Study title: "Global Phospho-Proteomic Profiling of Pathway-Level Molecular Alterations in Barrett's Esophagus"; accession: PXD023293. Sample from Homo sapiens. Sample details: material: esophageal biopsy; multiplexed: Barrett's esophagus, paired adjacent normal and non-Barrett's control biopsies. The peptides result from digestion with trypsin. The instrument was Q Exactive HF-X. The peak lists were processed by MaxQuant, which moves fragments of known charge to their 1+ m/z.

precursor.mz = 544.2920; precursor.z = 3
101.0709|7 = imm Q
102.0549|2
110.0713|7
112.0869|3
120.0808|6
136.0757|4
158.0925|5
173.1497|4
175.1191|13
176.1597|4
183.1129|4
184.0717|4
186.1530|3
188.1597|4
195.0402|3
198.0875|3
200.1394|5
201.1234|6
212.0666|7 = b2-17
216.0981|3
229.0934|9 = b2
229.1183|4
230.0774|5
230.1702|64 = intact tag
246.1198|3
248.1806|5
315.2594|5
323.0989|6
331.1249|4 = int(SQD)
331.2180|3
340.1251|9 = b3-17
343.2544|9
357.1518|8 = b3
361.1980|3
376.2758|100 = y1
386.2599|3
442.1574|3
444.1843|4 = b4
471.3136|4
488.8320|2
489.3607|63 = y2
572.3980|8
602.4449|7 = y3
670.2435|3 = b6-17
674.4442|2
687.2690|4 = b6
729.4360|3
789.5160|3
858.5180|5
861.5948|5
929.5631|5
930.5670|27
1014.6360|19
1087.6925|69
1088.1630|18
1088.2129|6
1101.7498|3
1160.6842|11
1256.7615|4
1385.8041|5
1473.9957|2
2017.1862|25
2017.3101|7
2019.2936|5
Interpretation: NNQSQDLDNLIK[+229.1629] - 99%
Theoretical neutral mass: 1629.8525 Da
Precursor error: +1.0 ppm
Bond coverage: 7 of 11
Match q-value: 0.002
Neutral mass: 1629.854 Da
Order not fixed by the main ion series: Q5-D6, L7-N9